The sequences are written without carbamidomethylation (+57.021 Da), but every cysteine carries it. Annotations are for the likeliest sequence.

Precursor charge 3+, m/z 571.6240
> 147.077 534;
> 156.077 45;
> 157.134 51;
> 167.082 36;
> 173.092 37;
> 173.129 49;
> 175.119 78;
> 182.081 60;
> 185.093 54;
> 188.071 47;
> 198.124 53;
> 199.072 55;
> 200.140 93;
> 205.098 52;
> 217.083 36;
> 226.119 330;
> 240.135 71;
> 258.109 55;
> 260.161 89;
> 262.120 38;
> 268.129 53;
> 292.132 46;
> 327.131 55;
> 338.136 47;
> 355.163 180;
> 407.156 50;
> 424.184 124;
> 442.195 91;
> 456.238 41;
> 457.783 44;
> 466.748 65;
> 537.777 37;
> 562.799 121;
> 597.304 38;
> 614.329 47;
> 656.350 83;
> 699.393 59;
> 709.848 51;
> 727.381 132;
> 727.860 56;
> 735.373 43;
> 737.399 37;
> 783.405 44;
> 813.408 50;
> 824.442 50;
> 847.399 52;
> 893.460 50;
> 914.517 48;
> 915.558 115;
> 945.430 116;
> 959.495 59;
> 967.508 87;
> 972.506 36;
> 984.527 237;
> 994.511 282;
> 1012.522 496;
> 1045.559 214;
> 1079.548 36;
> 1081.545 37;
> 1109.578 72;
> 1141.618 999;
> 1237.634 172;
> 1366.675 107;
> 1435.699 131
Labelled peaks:
| m/z | ion |
|---|---|
| 147.077 | y1 +Q |
| 260.161 | y2 +I |
| 656.350 | b6 |
| 727.381 | b7 +A |
| 824.442 | b8 +P |
| 456.238 | b9++ +S |
| 1012.522 | b10 +T |
| 1109.578 | b11 +P |
| 1237.634 | b12 +Q |
| 1366.675 | b13 +E |
| 893.460 | b9-H2O |
| 994.511 | b10-H2O |
| 1435.699 | b14-H2O |
| 699.393 | a7 |
| 984.527 | a10 |
| 355.163 | PQE internal |
| 442.195 | PQES internal |
Peptide: GGRKQEAPSTPQESIQ (99%)
Elemental formula: C70H117N23O27
Calculated monoisotopic mass: 1711.8489 Da
Matched intensity: 41%
Bonds covered: 10 of 15
Protein: Charged multivesicular body protein 4b (vps-32.1, Q18886)
Taxon: Caenorhabditis elegans
Specificity: one end was not made by the enzyme

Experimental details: This sample is of Caenorhabditis elegans origin. Sample details: strain: syp-4::ha(ie29); gfp::cosa-1(meIs8); genotype: HA-tagged SYP-4, GFP-tagged COSA-1; material: meiotic nuclei from germline; time: young adult (48 hours after L1); medium: peptone-enriched nematode growth medium with E. coli OP50; treatment: bait: anti-HA antibody (SYP-4::HA); extract: anti-HA immunoprecipitation, in-gel digestion. Proteolytic enzyme: chymotrypsin.